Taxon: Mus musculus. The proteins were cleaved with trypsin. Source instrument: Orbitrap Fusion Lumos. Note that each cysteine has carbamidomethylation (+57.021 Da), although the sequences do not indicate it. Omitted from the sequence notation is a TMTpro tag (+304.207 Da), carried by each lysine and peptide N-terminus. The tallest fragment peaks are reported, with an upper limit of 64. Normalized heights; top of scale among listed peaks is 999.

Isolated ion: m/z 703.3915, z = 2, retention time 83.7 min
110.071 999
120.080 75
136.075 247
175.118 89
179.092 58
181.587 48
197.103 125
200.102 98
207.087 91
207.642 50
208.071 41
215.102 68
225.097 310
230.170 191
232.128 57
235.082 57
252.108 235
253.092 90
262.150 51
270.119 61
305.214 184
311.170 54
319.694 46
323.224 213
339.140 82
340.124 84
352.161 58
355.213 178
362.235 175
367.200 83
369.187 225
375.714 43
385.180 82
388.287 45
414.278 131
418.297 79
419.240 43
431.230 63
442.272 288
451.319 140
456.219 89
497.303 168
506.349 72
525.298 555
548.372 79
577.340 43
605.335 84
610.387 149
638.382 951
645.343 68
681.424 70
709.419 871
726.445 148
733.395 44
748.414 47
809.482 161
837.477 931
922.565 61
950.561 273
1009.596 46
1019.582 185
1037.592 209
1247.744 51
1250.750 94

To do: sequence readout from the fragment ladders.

Since the precursor at m/z 703.3915 has charge 2+, its neutral mass is 1404.768 Da.

Reading from the C-terminal end, the y series starts at water plus a proton (19.018):
y2 232.128: +213.110 = a gap, perhaps G + R, or N + V
y3 369.187: +137.059 = H
y4 456.219: +87.032 = S
Delta mass, final y ion to intact peptide (MH+): 949.56 = residues left unassigned

b ladder (N-terminus first), start = proton (1.007):
b1 362.235: +361.228 = G with the terminal +304.21
b2 525.298: +163.063 = Y
b3 638.382: +113.084 = L/I
b4 709.419: +71.037 = A
b5 837.477: +128.058 = Q
b6 950.561: +113.084 = L/I
b7 1037.592: +87.031 = S
How far from the last b ion to MH+ minus water? 350.17 = residues left unassigned

What the steps support is GYLAQLSH{213.110}; they leave the rest open. Leu and Ile weigh the same, so both are written L.

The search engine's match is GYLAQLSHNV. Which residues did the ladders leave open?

213.110 = NV (calculated 213.111)
The whole peptide comes to 1404.769 Da, against 1404.768 measured.

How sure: very strong
Labelled peaks: 110.071 H immonium, 136.075 Y immonium, 197.103 internal-SH-CO, 200.102 internal-AQ, 207.087 internal-SH-H2O, 215.102 y2-NH3, 225.097 internal-SH, 232.128 y2, 252.108 internal-HN, 305.214 intact tag, 339.140 internal-SHN, 352.161 y3-NH3, 362.235 b1, 369.187 y3, 456.219 y4, 497.303 a2, 525.298 b2, 610.387 a3, 638.382 b3, 681.424 a4, 709.419 b4, 809.482 a5, 837.477 b5, 922.565 a6, 950.561 b6, 1009.596 a7, 1019.582 b7-H2O, 1037.592 b7